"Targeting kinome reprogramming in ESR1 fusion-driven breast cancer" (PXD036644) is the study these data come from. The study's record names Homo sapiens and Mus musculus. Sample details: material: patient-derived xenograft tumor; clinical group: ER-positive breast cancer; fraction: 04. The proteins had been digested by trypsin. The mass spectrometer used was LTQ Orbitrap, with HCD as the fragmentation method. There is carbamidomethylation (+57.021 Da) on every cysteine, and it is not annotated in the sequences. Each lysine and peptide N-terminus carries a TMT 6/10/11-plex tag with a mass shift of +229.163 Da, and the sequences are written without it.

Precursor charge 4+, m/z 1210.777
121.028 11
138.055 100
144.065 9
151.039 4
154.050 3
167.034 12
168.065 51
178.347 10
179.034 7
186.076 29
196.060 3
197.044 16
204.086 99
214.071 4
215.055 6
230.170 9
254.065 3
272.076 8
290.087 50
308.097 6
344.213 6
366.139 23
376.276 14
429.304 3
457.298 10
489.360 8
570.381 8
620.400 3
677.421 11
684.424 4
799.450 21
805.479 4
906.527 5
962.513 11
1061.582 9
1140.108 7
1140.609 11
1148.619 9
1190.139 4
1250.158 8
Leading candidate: no confident match
Measured neutral mass: 4839.079 Da